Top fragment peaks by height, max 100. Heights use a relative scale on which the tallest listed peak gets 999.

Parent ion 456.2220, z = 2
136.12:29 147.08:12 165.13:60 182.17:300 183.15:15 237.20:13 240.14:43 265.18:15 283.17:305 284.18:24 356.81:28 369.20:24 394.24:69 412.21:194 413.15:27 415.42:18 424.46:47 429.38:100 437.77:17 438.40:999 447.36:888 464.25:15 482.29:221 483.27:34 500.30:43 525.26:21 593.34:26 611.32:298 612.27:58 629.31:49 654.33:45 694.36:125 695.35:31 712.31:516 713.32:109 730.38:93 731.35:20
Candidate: EKEIETY
Confidence in the match: confident
Close rivals: none
Theoretical neutral mass: 910.4284 Da | Mass error: +1.2 ppm | Share of listed intensity explained: 68% | Bond coverage: 5 of 6 | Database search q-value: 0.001 | Order not fixed by the main ion series: E1-K2
Peaks accounted for:
* 182.17 = y1+
* 283.17 = y2+
* 412.21 = y3+
* 525.26 = y4+
* 654.33 = y5+
* 500.30 = b4+
* 629.31 = b5+
* 730.38 = b6+
* 165.13 = y1-NH3+
* 265.18 = y2-H2O+
* 394.24 = y3-H2O+
* 240.14 = b2-H2O+
* 369.20 = b3-H2O+
* 482.29 = b4-H2O+
* 611.32 = b5-H2O+
* 712.31 = b6-H2O+
* 447.36 = p-H2O++
* 136.12 = imm. Y
* 413.15 = y3+ iso1
* 713.32 = b6-H2O+ iso1
* 731.35 = b6+ iso1

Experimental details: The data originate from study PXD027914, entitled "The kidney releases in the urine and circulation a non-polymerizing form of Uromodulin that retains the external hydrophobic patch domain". The sample was sourced from Homo sapiens. Sample conditions: method: Orbitrap Fusion Lumos, chymotrypsin digest, CID. The proteins had been digested by chymotrypsin. Spectra were acquired by CID fragmentation. Fragment tolerance: 0.5 m/z.